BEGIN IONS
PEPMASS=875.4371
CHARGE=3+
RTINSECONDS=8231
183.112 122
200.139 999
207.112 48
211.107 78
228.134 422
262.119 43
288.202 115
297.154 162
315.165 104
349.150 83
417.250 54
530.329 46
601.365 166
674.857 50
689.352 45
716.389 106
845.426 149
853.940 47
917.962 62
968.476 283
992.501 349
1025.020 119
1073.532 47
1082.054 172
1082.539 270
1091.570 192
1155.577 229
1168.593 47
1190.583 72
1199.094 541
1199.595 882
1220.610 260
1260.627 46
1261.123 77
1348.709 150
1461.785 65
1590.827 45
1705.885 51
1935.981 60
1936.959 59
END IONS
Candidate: NLSFNITEDELKEVFEDALEIR
Match confidence: confident
Next best: none found
Modified residues: none; Intensity explained: 88%; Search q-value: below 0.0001; Neutral mass: 2623.289 Da
Fragment matches:
y2	288.20
y3	417.25
y4	530.33
y5	601.37
y6	716.39
y7	845.43
y8	992.50
y9	1091.57
y10	1220.61
y11	1348.71
y11(2+)	674.86
y12	1461.79
y13	1590.83
y15(2+)	917.96
y16(2+)	968.48
y17(2+)	1025.02
y18(2+)	1082.05
y19(2+)	1155.58
y20(2+)	1199.09
b2	228.13
b3	315.17
b6	689.35
y18-17(2+)	1073.53
y20-17(2+)	1190.58
b2-17	211.11
b3-18	297.15
a2	200.14
internal-FN	262.12
internal-SFN	349.15
y20(2+) 13C	1199.60

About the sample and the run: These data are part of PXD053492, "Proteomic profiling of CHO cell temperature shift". Derived from Cricetulus griseus. The protease used was trypsin. Note that the data were acquired on Orbitrap Eclipse with HCD fragmentation.